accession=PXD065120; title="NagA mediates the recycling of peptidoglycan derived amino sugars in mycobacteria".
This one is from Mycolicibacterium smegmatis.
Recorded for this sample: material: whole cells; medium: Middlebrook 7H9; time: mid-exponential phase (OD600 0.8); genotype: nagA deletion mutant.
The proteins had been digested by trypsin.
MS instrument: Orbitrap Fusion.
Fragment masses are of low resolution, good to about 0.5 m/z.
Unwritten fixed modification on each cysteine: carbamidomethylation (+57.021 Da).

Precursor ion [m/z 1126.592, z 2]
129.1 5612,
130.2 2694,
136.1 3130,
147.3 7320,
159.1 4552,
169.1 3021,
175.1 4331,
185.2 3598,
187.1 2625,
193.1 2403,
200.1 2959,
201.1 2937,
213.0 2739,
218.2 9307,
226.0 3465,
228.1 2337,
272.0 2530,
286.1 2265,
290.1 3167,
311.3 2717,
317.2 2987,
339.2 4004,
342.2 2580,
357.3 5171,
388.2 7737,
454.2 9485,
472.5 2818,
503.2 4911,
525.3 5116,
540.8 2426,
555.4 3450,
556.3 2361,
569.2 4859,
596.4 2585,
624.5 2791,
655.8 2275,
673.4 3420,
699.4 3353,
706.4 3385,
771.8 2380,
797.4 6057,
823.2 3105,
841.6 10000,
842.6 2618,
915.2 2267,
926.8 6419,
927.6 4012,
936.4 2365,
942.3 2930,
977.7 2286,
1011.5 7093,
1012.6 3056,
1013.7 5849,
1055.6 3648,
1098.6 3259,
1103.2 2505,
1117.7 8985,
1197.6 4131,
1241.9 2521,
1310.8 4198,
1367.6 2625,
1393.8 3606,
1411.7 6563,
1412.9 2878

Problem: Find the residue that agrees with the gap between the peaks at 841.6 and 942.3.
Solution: Gap of 100.7 observed, consistent with residue mass 101.0 for threonine (T).

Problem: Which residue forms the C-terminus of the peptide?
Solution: It is lysine (K).

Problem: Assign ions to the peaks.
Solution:
147.3	y1 +K
218.2	y2 +A
317.2	y3 +V
388.2	y4 +A
503.2	y5 +D
673.4	y7 +GL
841.6	y9 +PA
942.3	y10 +T
1055.6	y11 +L
1241.9	y13 +SV
357.3	b3 +EAR
454.2	b4 +P
569.2	b5 +D
797.4	b7 +ID
1011.5	b9 +VD
1098.6	b10 +S
1197.6	b11 +V
1310.8	b12 +L
1411.7	b13 +T
706.4	b13++
129.1	y1-H2O
200.1	y2-H2O
339.2	b3-H2O
1117.7	parent-H2O++
842.6	y9 M+1
1012.6	b9 M+1
1412.9	b13 M+1

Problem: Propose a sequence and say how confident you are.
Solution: EARPDIDVDSVLTPAGLDAVAK - 99%

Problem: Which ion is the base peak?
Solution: The peak at m/z 841.6 is y9: the last 9 residues (PAGLDAVAK), charge 1+.

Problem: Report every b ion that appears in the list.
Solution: b3, b4, b5, b7, b9, b10, b11, b12 and b13.

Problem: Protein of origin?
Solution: Secretory lipase (MSMEI_2321, I7G6E2), residues 263 to 284 (shared; other genes: 1).